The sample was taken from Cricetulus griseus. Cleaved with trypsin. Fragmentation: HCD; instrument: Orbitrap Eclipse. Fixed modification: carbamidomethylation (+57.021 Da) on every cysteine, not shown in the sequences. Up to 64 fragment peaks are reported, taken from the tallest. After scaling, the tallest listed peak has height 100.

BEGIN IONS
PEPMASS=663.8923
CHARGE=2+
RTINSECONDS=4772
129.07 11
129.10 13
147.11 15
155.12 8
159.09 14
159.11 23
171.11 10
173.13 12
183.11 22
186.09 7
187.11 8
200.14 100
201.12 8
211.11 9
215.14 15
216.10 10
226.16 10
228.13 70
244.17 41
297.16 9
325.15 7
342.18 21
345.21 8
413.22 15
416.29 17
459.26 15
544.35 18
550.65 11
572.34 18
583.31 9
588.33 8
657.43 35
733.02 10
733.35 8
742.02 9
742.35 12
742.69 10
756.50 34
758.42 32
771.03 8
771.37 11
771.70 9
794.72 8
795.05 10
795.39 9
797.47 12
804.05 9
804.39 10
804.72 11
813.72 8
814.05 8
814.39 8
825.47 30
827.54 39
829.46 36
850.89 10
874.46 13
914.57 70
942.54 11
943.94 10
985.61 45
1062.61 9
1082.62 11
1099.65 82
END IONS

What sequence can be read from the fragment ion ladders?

The precursor sits at m/z 663.8923 with charge 2+, so the neutral mass is 1325.770 Da.

Stepping through the y ions from the C-terminus, beginning from water plus a proton (19.018):
y1 147.11: +128.09 = K
y? 416.29: +269.18 = tentatively L/I + R, order unknown
y? 544.35: +128.06 = Q
y? 657.43: +113.08 = L/I
y? 756.50: +99.07 = V
y? 827.54: +71.04 = A
y? 914.57: +87.03 = S
y? 985.61: +71.04 = A
y? 1099.65: +114.04 = N
MH+ exceeds the last y ion by 227.13, corresponding to tentatively A + R, or L/I + N, or Q + V, order unknown

From a start of one proton (1.007), the b ions read from the N-terminal end:
b2 228.13: +227.12 = tentatively A + R, or L/I + N, or Q + V, order unknown
b3 342.18: +114.05 = N
b4 413.22: +71.04 = A

That gives {227.12}NASAVLQ{269.18}K; these steps do not settle the rest. Any L could be I.

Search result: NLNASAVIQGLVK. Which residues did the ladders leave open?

NL weighs 227.127, for the gap of 227.12.
GLV weighs 269.174, for the gap of 269.18.
Its calculated mass is 1325.767 Da, and the precursor gives 1325.770.

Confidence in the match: 99%
Fragment ions: y1 at 147.11, y4 at 416.29, y5 at 544.35, y6 at 657.43, y7 at 756.50, y8 at 827.54, y9 at 914.57, y10 at 985.61, y11 at 1099.65, b2 at 228.13, b3 at 342.18, b4 at 413.22, y1-H2O at 129.10, y11-NH3 at 1082.62, b2-NH3 at 211.11, b3-NH3 at 325.15, a2 at 200.14, AV internal at 171.11, NA internal at 186.09